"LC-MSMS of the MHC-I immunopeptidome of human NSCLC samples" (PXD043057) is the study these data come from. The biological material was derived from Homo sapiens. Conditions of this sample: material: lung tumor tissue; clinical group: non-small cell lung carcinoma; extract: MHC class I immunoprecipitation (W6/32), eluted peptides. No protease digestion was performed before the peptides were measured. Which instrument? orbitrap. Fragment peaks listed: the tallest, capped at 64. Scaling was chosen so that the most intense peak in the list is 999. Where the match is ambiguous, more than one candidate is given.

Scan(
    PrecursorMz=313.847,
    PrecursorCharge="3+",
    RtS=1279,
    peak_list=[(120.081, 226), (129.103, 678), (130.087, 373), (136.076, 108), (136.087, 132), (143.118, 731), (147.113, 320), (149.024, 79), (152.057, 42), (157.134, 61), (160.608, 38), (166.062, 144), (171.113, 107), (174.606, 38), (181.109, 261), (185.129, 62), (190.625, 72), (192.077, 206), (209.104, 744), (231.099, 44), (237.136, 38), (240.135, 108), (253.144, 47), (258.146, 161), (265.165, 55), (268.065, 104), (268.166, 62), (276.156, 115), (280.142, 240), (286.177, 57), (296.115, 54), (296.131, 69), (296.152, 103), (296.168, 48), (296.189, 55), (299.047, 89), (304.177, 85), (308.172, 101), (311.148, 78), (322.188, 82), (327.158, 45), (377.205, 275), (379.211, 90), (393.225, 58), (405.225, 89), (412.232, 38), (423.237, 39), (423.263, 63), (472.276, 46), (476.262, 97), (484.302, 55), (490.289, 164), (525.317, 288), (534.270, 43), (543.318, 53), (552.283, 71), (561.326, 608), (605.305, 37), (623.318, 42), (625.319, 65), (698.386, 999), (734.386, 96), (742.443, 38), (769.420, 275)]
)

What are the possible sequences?
AVAHALTEK (confident)

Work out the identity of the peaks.
129.103: y1-H2O, 130.087: y1-NH3, 143.118: a2, 147.113: y1, 157.134: int AL-CO, 171.113: b2, 181.109: int AH-CO, 185.129: int AL, 209.104: int AH, 231.099: int TE, 237.136: y4-NH3++, 258.146: y2-H2O, 268.166: int ALT-H2O, 276.156: y2, 280.142: int AHA, 286.177: int ALT, 308.172: p-NH3+++, 322.188: int HAL, 377.205: y3, 379.211: b4, 393.225: int AHAL, 423.237: int HALT, 472.276: y4-H2O, 490.289: y4, 543.318: y5-H2O, 561.326: y5, 698.386: y6, 769.420: y7

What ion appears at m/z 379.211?
m/z 379.211 is b4: the first 4 residues (AVAH), charge 1+.